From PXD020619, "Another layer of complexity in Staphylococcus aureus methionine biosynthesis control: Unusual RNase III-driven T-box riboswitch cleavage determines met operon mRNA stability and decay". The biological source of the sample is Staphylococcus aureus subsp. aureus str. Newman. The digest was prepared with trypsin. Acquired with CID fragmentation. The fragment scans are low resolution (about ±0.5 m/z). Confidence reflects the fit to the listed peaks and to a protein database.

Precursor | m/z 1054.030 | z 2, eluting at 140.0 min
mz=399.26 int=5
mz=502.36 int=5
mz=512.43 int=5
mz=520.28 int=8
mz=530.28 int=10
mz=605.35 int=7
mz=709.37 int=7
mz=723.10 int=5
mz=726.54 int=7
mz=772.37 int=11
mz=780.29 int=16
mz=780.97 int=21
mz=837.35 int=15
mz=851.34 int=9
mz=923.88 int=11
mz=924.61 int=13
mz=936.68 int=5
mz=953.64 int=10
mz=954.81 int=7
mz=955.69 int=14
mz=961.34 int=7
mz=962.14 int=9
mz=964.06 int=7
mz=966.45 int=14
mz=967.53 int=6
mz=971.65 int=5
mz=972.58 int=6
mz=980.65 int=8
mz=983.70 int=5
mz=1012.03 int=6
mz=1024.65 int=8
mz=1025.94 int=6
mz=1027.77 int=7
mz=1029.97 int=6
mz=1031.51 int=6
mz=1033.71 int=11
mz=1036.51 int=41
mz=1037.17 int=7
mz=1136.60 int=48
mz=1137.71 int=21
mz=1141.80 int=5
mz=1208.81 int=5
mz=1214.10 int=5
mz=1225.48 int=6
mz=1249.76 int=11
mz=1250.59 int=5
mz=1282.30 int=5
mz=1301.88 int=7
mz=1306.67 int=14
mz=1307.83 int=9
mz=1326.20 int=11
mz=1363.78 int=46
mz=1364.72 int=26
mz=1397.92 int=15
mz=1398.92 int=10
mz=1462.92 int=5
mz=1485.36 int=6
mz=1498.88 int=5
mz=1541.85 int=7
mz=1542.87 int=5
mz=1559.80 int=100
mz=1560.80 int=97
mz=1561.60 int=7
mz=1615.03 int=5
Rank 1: FLSSLPVGGIGLDFVHDNGY
ID confidence: uncertain
Lower-ranked matches: FLSSLPVGGLGLDFVHDNGY [uncertain]
The I/L forms fit the peaks equally well.
Peak identities (first sequence): 520.28 a5; 530.28 b5-H2O; 605.35 y5; 726.54 b7-H2O; 780.29 y15++; 837.35 y16++; 851.34 y7; 923.88 y18++; 953.64 b10-H2O; 954.81 b10-H2O iso1; 966.45 y8; 967.53 y8 iso1; 971.65 b10; 980.65 y19++; 1136.60 y10; 1137.71 y10 iso1; 1141.80 b12; 1249.76 y11; 1250.59 y11 iso1; 1306.67 y12; 1307.83 y12 iso1; 1363.78 y13; 1364.72 y13 iso1; 1541.85 y15-H2O; 1559.80 y15; 1560.80 y15 iso1